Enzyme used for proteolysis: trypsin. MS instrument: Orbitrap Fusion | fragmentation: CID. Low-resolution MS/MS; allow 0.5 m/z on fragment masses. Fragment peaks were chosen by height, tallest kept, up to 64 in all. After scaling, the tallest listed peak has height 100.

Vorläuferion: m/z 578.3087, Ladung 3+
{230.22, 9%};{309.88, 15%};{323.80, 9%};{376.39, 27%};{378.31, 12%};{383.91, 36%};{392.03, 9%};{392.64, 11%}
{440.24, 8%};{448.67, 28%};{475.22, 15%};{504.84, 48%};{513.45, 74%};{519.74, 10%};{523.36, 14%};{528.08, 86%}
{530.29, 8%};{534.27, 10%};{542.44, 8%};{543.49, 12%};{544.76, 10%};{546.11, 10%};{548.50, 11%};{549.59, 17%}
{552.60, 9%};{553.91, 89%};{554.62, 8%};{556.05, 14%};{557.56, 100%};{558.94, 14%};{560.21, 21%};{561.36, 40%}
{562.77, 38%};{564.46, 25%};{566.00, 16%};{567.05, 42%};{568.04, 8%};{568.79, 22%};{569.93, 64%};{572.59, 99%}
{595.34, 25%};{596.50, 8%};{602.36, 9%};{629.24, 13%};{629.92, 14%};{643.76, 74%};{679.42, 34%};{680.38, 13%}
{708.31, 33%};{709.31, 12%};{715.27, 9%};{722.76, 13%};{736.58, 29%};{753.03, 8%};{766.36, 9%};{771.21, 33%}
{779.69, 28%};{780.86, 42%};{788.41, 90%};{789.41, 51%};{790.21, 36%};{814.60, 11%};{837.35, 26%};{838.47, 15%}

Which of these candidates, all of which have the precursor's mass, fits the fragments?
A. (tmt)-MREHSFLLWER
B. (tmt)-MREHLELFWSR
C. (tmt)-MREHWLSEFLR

Option B, (tmt)-MREHLELFWSR. Compare the matched b and y ions: 6 for A, 12 for B and 5 for C.

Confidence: probable, 95%
Identified fragments: y4 595.34; y5 708.31; y6 837.35; b3^2+ 323.80; b5^2+ 448.67; b6^2+ 513.45; b7^2+ 569.93; b8^2+ 643.76; b9^2+ 736.58; b4-NH3 766.36; precursor-H2O^3+ 572.59; y4 iso1 596.50; y5 iso1 709.31; y6 iso1 838.47